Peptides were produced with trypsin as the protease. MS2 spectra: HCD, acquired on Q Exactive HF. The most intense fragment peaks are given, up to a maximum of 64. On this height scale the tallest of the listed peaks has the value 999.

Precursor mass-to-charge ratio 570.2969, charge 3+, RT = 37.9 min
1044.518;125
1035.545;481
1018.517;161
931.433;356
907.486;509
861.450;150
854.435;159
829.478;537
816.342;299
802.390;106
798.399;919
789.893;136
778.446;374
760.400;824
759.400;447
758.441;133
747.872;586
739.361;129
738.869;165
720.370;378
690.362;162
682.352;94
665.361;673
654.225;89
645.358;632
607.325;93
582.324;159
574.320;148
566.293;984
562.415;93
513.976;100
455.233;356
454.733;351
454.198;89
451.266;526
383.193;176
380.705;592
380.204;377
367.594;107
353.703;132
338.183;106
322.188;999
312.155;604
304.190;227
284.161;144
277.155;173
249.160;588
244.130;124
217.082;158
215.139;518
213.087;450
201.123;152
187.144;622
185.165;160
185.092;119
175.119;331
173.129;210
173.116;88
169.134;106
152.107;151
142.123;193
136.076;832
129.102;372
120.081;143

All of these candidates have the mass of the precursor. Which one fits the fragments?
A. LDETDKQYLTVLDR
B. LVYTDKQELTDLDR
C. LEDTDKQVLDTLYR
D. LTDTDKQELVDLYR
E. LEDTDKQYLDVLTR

D.

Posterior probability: 0.99
What each peak is: 136.08 is immonium Y | 175.12 is y1 | 187.14 is a2 | 215.14 is b2 | 217.08 is int TD | 244.13 is int DK | 249.16 is int LY-CO | 277.16 is int LY | 312.16 is b3-H2O | 338.18 is y2 | 451.27 is y3 | 566.29 is y4 | 582.32 is y9^2 | 665.36 is y5 | 690.36 is y11^2 | 738.87 is y12-H2O^2 | 739.36 is y12-NH3^2 | 747.87 is y12^2 | 778.45 is y6 | 789.89 is y13-NH3^2 | 798.40 is y13^2 | 802.39 is b7 | 907.49 is y7 | 931.43 is b8 | 1018.52 is y8-NH3 | 1035.55 is y8 | 1044.52 is b9